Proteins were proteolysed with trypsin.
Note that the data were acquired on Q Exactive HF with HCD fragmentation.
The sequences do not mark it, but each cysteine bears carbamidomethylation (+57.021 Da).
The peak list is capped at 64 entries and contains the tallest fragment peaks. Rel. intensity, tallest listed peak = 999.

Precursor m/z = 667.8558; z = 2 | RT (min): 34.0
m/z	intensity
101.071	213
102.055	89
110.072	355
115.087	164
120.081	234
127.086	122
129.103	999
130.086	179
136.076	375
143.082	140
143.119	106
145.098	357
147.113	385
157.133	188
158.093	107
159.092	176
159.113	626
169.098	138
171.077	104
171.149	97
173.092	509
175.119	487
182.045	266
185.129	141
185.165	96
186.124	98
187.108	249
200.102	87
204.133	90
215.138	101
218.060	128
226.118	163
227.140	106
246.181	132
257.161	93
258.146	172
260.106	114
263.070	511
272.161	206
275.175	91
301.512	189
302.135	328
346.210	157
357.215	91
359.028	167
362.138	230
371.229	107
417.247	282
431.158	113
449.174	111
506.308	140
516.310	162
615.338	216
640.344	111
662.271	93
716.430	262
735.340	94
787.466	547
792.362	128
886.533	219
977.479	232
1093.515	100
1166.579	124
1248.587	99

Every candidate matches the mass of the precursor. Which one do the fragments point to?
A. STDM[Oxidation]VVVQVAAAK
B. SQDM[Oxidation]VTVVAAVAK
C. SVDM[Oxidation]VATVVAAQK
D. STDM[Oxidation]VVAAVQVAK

C; SVDM[Oxidation]VATVVAAQK.

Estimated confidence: firm, 99%
Annotation:
101.071 imm Q
129.103 y1-H2O
130.086 y1-NH3
147.113 y1
159.113 a2
169.098 b2-H2O
187.108 b2
257.161 y2-H2O
258.146 y2-NH3
272.161 int(VAT)
275.175 y2
302.135 b3
346.210 y3
362.138 int(VDM[Oxidation])
371.229 int(VATV)
417.247 y4
431.158 b4-H2O
449.174 b4
516.310 y5
615.338 y12-H2O++
716.430 y7
787.466 y8
886.533 y9